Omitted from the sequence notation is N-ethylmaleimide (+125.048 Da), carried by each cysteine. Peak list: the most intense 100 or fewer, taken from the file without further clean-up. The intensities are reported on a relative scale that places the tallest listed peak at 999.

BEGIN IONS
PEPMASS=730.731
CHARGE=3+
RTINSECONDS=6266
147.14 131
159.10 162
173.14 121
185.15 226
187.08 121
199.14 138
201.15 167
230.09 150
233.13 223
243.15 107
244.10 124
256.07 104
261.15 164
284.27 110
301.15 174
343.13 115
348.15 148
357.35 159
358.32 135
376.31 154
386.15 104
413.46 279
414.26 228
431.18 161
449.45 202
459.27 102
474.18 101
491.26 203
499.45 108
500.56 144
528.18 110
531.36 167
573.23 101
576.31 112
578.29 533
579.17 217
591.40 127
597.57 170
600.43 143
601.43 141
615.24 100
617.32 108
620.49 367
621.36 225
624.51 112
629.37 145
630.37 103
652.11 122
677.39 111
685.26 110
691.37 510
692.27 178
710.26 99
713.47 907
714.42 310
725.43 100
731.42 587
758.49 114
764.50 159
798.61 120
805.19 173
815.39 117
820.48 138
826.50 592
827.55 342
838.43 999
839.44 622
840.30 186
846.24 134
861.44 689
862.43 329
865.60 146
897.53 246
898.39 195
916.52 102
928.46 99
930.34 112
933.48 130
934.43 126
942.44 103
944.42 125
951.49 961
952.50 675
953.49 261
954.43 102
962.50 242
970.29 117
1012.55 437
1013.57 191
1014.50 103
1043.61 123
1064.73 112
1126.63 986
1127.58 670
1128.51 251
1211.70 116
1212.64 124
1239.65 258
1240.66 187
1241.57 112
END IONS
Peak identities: 147.14 -> y1 +K | 376.31 -> y3 +QT | 491.26 -> y4 +D | 578.29 -> y5 +S | 691.37 -> y6 +L | 838.43 -> y7 +F | 951.49 -> y8 +I | 199.14 -> b1 +(ac)-R | 713.47 -> b6 | 357.35 -> b6^2 | 826.50 -> b7 +I | 897.53 -> b8 +A | 449.45 -> b8^2 | 1012.55 -> b9 +D | 1126.63 -> b10 +N | 1239.65 -> b11 +I | 620.49 -> b11^2 | 474.18 -> y4-NH3 | 820.48 -> y7-H2O | 933.48 -> y8-H2O | 579.17 -> y5 iso1 | 692.27 -> y6 iso1 | 714.42 -> b6 iso1 | 827.55 -> b7 iso1 | 839.44 -> y7 iso1 | 952.50 -> y8 iso1 | 1013.57 -> b9 iso1 | 1127.58 -> b10 iso1 | 1240.66 -> b11 iso1
Assignment: (ac)-RQATTIIADNIIFLSDQTK [fair]
Measured neutral mass: 2189.171 Da

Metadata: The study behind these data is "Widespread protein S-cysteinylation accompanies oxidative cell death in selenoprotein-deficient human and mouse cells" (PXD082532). The study's record names Homo sapiens and Mus musculus. Recorded for this sample: extract: in-gel tryptic digest. Cleaved with trypsin. Fragmentation by HCD; spectra measured on Orbitrap Fusion Lumos. Fragment m/z values are accurate only to about 0.5.